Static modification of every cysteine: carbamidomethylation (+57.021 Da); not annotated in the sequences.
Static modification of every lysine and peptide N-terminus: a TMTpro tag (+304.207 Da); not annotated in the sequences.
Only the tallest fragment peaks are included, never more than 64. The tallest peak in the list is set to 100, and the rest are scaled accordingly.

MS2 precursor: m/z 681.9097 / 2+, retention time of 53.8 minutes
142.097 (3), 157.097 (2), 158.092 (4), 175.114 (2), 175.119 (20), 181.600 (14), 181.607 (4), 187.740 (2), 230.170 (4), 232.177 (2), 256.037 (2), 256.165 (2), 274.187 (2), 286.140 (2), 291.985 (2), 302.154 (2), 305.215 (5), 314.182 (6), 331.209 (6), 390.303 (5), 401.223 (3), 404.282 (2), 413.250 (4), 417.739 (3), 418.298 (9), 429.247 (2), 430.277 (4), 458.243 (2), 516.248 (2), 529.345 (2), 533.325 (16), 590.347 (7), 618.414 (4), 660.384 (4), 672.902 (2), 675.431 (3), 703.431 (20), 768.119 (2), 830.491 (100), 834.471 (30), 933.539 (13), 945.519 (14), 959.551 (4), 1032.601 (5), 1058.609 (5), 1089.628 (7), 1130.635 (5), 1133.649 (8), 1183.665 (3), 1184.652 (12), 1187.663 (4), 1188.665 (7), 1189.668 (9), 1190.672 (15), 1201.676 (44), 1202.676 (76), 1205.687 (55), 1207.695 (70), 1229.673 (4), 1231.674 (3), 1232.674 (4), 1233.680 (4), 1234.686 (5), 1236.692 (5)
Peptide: LDGLMVVGVR - 0.99
Mods: only the fixed ones; Formula: C54[13C]7H108N14[15N]2O16S; Calculated mass: 1361.8025 Da; Error: +1.7 ppm; Explained intensity: 43%; Species: Mus musculus; Order not fixed by the main ion series: none
Identified fragments: y8 = 830.491, b5 = 834.471, b4 = 703.431, y1 = 175.119, b2 = 533.325, y9 = 945.519, b6 = 933.539, b1 = 418.298, b3 = 590.347, b8 = 1089.628, y3 = 331.209, y3-NH3 = 314.182, cleaved tag = 305.215, a1 = 390.303, b7 = 1032.601, y6 = 660.384, y1-NH3 = 158.092, y4 = 430.277, y4-NH3 = 413.250, a4 = 675.431, internal GLMV = 401.223, precursor-H2O++ = 672.902, y5 = 529.345, internal GLM = 302.154, internal DGL = 286.140, internal VVG = 256.165, internal VG = 157.097, y2 = 274.187

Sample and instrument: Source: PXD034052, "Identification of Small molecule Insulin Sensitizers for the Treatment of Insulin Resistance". Sample species: Mus musculus. Recorded for this sample: multiplex: pooled TMTpro-16plex channels of mixed experimental conditions. enzyme=trypsin. Instrument: Orbitrap Eclipse, HCD.